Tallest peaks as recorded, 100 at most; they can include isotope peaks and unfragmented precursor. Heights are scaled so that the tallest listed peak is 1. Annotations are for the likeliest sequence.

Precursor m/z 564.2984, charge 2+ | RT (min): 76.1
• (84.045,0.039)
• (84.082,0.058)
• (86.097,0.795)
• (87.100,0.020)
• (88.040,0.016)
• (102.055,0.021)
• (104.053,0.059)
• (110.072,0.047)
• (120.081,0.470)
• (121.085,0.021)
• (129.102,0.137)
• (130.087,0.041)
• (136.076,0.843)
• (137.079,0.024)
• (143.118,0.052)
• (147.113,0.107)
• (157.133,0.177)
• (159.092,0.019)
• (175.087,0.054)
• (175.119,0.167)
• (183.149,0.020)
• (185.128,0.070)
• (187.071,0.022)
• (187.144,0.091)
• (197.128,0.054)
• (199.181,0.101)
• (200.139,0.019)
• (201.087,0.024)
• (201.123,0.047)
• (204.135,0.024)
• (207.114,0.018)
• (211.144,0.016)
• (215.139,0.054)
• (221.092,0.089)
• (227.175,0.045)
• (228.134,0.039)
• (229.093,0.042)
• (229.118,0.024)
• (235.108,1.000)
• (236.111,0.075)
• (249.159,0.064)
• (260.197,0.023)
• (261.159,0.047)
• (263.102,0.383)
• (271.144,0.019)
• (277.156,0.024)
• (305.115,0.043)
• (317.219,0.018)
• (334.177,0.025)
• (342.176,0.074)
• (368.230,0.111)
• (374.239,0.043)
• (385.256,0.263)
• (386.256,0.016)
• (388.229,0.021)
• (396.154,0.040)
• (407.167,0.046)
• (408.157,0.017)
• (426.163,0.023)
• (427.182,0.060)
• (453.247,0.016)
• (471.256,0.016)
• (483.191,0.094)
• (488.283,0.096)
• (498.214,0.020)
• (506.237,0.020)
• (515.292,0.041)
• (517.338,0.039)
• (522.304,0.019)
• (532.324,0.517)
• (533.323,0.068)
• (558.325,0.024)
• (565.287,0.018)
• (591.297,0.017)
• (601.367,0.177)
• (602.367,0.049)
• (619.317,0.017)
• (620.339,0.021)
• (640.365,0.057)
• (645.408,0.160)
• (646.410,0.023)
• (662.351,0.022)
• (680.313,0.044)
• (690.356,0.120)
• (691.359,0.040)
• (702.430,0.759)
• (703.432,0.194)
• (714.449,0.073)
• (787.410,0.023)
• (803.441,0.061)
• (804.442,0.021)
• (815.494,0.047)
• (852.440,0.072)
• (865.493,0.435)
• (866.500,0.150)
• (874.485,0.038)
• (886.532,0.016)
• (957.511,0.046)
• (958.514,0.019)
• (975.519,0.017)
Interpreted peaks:
- a2, 235.108
- immonium Y, 136.076
- immonium L/I, 86.097
- y6, 702.430
- y4, 532.324
- immonium F, 120.081
- y7, 865.493
- b2, 263.102
- y3, 385.256
- y6 isotope, 703.432
- y1, 175.119
- y5, 645.408
- y7 isotope, 866.500
- y3-17, 368.230
- b4, 483.191
- YG internal, 221.092
- a2 isotope, 236.111
- y4 isotope, 533.323
- IF internal, 261.159
- y4-17, 515.292
- YGI internal, 334.177
- immonium Y isotope, 137.079
- y5 isotope, 646.410
- b3, 426.163
- immonium F isotope, 121.085
- immonium L/I isotope, 87.100
- PL-28 internal, 183.149
- b3-18, 408.157
- PL internal, 211.144
- a1, 88.040
- y3 isotope, 386.256
Suggested sequence: DFYGIFPLR - 0.99
Modifications: none
Molecular formula: C56H78N12O13
Monoisotopic mass: 1126.5811 Da
Explained intensity: 68%
Cleavages seen: 6 of 8
Protein: DNA topoisomerase 2 (PSYICH_LOCUS13073, A0A9P0D6H2)
Location: 490-498
Precursor neutral mass: 1126.582 Da
Residues the ladder does not order: D1-F2, P7-L8

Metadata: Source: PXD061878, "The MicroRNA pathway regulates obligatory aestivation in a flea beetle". The sample was obtained from Psylliodes chrysocephalus. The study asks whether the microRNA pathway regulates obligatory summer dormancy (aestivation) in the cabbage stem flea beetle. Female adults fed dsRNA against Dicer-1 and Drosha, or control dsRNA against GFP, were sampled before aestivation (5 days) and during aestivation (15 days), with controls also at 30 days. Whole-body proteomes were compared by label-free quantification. The sample: material: whole body, adult females (pool of 4). Proteolysis: trypsin. These are HCD spectra acquired on Q Exactive.